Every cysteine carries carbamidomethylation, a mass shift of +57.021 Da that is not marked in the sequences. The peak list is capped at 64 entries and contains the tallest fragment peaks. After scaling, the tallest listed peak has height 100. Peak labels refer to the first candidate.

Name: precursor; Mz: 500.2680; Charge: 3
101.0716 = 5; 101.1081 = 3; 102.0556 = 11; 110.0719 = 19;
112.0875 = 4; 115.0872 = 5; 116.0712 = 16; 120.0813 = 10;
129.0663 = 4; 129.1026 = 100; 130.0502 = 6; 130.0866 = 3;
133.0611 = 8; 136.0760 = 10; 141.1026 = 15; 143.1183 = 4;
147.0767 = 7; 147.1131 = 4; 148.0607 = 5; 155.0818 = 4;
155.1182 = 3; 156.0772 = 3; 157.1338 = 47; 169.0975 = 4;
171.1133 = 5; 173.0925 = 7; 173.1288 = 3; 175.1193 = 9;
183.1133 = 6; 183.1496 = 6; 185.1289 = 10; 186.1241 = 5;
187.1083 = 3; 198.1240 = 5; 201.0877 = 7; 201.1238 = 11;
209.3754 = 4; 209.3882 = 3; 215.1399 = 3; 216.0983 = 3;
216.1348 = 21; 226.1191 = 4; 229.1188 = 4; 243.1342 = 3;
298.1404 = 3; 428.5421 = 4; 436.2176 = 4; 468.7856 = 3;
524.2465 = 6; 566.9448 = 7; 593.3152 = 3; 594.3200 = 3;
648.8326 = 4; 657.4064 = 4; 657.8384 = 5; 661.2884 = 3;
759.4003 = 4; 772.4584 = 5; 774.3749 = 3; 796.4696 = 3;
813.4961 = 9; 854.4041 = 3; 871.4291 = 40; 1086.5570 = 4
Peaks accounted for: 147.0767 = y1, 661.2884 = y5, 774.3749 = y6, 871.4291 = y7, 436.2176 = y7^2, 1086.5570 = y9, 593.3152 = y10^2, 657.8384 = y11^2, 185.1289 = b2, 129.0663 = y1-H2O, 130.0502 = y1-NH3, 854.4041 = y7-NH3, 648.8326 = y11-H2O^2, 157.1338 = a2, 101.0716 = Imm-Q, 101.1081 = Imm-K, 102.0556 = Imm-E, 112.0875 = Imm-R-NH3
Candidate: AIEVSKPINRDEQ, near certain
Modifications: none
Calculated mass: 1497.7787 Da
Explained intensity: 31%
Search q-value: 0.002
Measured neutral mass: 1497.782 Da
Termini: one end was not made by the enzyme

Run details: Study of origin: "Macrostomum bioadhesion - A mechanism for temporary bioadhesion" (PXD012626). The origin of the sample is Macrostomum lignano. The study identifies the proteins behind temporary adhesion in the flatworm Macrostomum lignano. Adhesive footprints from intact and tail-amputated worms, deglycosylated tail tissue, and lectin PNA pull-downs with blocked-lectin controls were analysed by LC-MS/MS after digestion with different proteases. Footprint, tail tissue or PNA pull-down proteins reduced (DTT), alkylated (iodoacetamide), digested with trypsin, chymotrypsin, V8, LysC or LysN, ZipTip C18 cleanup; nano-HPLC C18 column coupled to Q Exactive. Experimental condition: strain: DV1; material: tail tissue; extract: deglycosylated. Digestion enzyme: Lys-N. Spectra were recorded on Q Exactive using HCD fragmentation.